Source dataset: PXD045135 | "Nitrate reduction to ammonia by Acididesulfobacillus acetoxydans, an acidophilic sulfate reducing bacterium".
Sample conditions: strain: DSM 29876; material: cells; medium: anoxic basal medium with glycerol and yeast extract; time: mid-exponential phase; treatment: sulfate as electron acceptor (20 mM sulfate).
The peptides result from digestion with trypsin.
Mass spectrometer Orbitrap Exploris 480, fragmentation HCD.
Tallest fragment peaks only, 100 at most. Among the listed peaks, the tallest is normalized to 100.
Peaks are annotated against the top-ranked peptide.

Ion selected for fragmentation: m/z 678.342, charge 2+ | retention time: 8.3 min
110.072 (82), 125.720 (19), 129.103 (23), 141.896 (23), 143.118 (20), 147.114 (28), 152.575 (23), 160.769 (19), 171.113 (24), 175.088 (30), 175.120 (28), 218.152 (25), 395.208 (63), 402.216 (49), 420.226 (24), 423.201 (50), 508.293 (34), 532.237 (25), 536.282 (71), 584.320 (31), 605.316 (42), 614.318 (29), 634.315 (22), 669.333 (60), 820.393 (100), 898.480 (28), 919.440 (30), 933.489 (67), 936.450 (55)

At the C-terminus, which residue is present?
Lysine (K).

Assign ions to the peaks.
y(1): 147.114
y(2): 218.152
y(3): 420.226
y(5): 605.316
y(7): 820.393
y(8): 933.489
b(2): 171.113
b(4): 423.201
b(5): 536.282
b(9): 936.450
y(1)-H2O: 129.103
y(3)-H2O: 402.216
b(9)-NH3: 919.440
a(2): 143.118
a(4): 395.208
a(5): 508.293
p-H2O²⁺: 669.333
imm. H: 110.072

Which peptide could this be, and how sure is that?
1. VADHINTGQW[Oxidation]AK, 0.90

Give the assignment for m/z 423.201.
m/z 423.201 is identified as b(4), representing the first 4 residues (VADH), charge 1+.

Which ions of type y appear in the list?
y1, y2, y3, y5, y7 and y8.

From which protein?
Phosphoserine aminotransferase (serC, A0A8S0XUR1), residues 89 to 100.

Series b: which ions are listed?
b2, b4, b5 and b9.